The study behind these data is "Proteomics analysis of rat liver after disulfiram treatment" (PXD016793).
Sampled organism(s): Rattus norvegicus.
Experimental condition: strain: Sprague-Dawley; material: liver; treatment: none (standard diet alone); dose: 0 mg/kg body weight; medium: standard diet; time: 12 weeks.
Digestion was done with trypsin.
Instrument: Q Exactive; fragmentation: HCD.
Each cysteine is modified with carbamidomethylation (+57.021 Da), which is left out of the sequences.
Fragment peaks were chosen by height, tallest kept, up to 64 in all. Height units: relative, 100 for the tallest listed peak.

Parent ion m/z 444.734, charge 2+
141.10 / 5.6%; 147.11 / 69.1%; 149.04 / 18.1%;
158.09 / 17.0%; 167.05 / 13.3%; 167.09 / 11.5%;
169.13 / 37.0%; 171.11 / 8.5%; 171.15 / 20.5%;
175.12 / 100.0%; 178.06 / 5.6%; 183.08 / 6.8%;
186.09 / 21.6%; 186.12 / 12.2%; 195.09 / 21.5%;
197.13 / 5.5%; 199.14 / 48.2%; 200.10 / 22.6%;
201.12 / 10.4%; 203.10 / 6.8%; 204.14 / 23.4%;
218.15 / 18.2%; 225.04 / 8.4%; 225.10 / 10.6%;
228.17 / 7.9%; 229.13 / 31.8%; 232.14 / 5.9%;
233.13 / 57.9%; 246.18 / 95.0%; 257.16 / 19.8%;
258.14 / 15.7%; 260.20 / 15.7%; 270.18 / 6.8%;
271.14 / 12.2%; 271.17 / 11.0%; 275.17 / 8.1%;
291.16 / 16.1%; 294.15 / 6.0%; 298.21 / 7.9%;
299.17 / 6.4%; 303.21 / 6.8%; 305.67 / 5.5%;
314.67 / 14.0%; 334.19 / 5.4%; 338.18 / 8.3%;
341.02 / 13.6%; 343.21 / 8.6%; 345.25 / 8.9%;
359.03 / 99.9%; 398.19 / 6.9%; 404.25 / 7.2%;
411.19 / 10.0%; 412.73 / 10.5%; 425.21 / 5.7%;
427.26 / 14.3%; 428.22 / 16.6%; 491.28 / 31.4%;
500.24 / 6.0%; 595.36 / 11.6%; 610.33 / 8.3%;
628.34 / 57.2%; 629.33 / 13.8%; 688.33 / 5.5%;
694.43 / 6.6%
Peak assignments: 147.11: y1, 204.14: y2, 291.16: y3, 404.25: y4, 491.28: y5, 628.34: y6, 314.67: y6^2+, 398.19: b3, 186.12: y2-18, 610.33: y6-18, 305.67: y6-18^2+, 197.13: b2-64, 334.19: b3-64, 233.13: a2, 412.73: prec-64^2+, 258.14: int LSG, 338.18: int IHS
Top candidate: M[Oxidation]IHSLSGK 0.99
PTMs: oxidation on M1 | Theoretical neutral mass: 887.4535 Da | Intensity explained: 29% | Cleavages seen: 6 of 7 | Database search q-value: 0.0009 | Measured neutral mass: 887.453 Da